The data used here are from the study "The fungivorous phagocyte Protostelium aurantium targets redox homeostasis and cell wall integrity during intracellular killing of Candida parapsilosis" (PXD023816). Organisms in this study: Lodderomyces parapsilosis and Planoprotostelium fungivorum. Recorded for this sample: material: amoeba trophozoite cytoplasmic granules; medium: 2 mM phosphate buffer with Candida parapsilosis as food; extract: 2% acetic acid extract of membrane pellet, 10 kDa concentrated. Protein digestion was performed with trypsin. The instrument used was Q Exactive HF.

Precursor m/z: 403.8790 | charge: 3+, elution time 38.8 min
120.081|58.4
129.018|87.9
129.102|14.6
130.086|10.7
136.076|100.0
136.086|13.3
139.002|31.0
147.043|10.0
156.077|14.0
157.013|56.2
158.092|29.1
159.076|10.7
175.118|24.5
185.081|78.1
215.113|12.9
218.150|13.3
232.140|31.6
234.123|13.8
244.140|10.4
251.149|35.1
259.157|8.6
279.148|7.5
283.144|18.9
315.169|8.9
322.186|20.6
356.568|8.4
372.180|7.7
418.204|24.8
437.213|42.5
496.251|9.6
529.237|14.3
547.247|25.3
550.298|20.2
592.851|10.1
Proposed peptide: LHADILEGEGR
Confidence in the match: very high
PTMs: none; Precursor error: +0.2 ppm; Bond coverage: 8 of 10; From protein: Uncharacterized protein (PROFUN_13916, A0A2P6N2V9); Taxon: Planoprotostelium fungivorum; Observed mass: 1208.615 Da
Fragment assignments:
m/z 175.118: y1
m/z 232.140: y2
m/z 418.204: y4
m/z 547.247: y5
m/z 251.149: b2
m/z 322.186: b3
m/z 437.213: b4
m/z 550.298: b5
m/z 158.092: y1-NH3
m/z 215.113: y2-NH3
m/z 529.237: y5-H2O